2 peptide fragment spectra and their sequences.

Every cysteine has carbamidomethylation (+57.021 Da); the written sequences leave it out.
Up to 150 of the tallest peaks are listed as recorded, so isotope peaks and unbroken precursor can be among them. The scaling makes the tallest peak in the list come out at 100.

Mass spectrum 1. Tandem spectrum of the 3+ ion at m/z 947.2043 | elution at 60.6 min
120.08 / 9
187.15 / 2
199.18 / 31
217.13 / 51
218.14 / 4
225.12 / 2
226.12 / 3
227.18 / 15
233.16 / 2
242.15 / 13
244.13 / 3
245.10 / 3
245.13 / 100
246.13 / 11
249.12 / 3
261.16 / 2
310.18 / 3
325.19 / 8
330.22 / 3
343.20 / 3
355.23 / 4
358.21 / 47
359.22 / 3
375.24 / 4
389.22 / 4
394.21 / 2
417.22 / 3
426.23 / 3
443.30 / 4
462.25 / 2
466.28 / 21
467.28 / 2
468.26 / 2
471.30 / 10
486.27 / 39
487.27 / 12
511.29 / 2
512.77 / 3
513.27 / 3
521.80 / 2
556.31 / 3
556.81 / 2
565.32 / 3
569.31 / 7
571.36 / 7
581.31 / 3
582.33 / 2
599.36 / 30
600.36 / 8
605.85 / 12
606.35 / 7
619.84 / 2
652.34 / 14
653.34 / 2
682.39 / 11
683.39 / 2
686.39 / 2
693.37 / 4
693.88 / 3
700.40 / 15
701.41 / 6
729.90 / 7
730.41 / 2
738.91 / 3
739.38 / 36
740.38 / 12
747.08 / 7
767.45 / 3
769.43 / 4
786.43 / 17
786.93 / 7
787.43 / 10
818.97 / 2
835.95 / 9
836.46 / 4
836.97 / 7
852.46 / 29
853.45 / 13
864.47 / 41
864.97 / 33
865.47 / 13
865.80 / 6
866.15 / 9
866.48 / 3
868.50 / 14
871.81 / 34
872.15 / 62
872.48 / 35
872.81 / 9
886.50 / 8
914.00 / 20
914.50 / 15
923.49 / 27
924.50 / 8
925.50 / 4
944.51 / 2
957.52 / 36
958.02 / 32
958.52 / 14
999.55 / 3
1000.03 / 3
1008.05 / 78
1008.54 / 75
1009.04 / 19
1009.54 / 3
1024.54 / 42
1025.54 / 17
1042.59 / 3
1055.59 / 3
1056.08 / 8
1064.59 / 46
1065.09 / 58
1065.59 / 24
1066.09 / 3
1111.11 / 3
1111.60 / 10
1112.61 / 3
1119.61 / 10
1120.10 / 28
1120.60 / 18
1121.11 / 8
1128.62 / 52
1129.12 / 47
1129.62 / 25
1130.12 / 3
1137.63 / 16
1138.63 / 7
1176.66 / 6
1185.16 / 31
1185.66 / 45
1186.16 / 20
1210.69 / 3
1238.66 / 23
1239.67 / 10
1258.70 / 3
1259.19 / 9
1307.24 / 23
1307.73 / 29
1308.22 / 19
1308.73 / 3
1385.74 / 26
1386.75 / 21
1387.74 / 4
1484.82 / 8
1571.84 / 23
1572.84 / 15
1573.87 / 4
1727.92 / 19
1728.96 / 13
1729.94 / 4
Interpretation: LIPFIQLTSVGVSVFTLTALSADRYK (confidence 99%)
Backbone bonds with an ion: 23 of 25 | Source protein: Gastrin-releasing peptide receptor (GRPR, P30550) | Residues: 115-140
Fragment assignments: 310.18 [y_2]; 466.28 [y_3]; 581.31 [y_4]; 652.34 [y_5]; 739.38 [y_6]; 852.46 [y_7]; 923.49 [y_8]; 462.25 [y_8++]; 1024.54 [y_9]; 512.77 [y_9++]; 1137.63 [y_10]; 569.31 [y_10++]; 1238.66 [y_11]; 619.84 [y_11++]; 1385.74 [y_12]; 693.37 [y_12++]; 1484.82 [y_13]; 1571.84 [y_14]; 786.43 [y_14++]; 835.95 [y_15++]; 1727.92 [y_16]; 864.47 [y_16++]; 914.00 [y_17++]; 957.52 [y_18++]; 1008.05 [y_19++]; 1064.59 [y_20++]; 1128.62 [y_21++]; 1185.16 [y_22++]; 1258.70 [y_23++]; 871.81 [y_24+++]; 227.18 [b_2]; 471.30 [b_4]; 1119.61 [y_10-H2O]; 1055.59 [y_20-H2O++]; 1056.08 [y_20-NH3++]; 1120.10 [y_21-NH3++]; 1176.66 [y_22-NH3++]; 199.18 [a_2]; 443.30 [a_4]; 217.13 [PF-CO internal]; 226.12 [SVG-H2O internal]; 233.16 [FI-CO internal]; 242.15 [IQ internal]; 244.13 [SVG internal]; 245.13 [PF internal]; 249.12 [FT internal]; 261.16 [FI internal]; 325.19 [QLT-H2O internal]; 343.20 [QLT internal]; 355.23 [IQL internal]; 358.21 [IPF internal]; 389.22 [FIQ internal]; 486.27 [PFIQ internal]; 599.36 [PFIQL internal]; 700.40 [PFIQLT internal]; 120.08 [imm. F]; 218.14 [PF-CO internal isotope]; 246.13 [PF internal isotope]; 359.22 [IPF internal isotope]; 467.28 [y_3 isotope]; 487.27 [PFIQ internal isotope]; 513.27 [y_9++ isotope]; 600.36 [PFIQL internal isotope]; 653.34 [y_5 isotope]; 701.41 [PFIQLT internal isotope]; 740.38 [y_6 isotope]; 786.93 [y_14++ isotope]; 787.43 [y_14++ 2nd isotope]; 836.46 [y_15++ isotope]; 836.97 [y_15++ 2nd isotope]; 864.97 [y_16++ isotope]; 865.47 [y_16++ 2nd isotope]; 872.15 [y_24+++ isotope]; 872.48 [y_24+++ 2nd isotope]; 872.81 [y_24+++ 3rd isotope]; 914.50 [y_17++ isotope]; 924.50 [y_8 isotope]; 925.50 [y_8 2nd isotope]; 958.02 [y_18++ isotope]; 958.52 [y_18++ 2nd isotope]; 1008.54 [y_19++ isotope]; 1009.04 [y_19++ 2nd isotope]; 1009.54 [y_19++ 3rd isotope]; 1025.54 [y_9 isotope]; 1065.09 [y_20++ isotope]; 1065.59 [y_20++ 2nd isotope]; 1066.09 [y_20++ 3rd isotope]; 1120.60 [y_21-NH3++ isotope]; 1121.11 [y_21-NH3++ 2nd isotope]; 1129.12 [y_21++ isotope]; 1129.62 [y_21++ 2nd isotope]; 1130.12 [y_21++ 3rd isotope]; 1185.66 [y_22++ isotope]; 1186.16 [y_22++ 2nd isotope]; 1239.67 [y_11 isotope]; 1386.75 [y_12 isotope]; 1572.84 [y_14 isotope]

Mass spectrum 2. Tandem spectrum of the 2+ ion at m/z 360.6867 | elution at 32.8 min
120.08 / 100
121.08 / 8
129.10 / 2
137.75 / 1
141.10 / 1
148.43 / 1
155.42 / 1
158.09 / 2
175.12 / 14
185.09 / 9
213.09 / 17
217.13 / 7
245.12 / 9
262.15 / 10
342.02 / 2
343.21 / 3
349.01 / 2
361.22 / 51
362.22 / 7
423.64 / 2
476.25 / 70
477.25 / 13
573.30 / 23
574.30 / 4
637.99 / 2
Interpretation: FPDVSR (confidence 90%)
Backbone bonds with an ion: 4 of 5 | Source protein: tRNA-queuosine alpha-mannosyltransferase (GTDC1, Q4AE62) | Residues: 169-174
Fragment assignments: 175.12 [y_1]; 262.15 [y_2]; 476.25 [y_4]; 573.30 [y_5]; 245.12 [b_2]; 158.09 [y_1-NH3]; 343.21 [y_3-H2O]; 217.13 [a_2]; 185.09 [PD-CO internal]; 213.09 [PD internal]; 120.08 [imm. F]; 121.08 [imm. F isotope]; 477.25 [y_4 isotope]; 574.30 [y_5 isotope]

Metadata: The specimen is from Homo sapiens. For digestion, trypsin was used. Frag. method: HCD.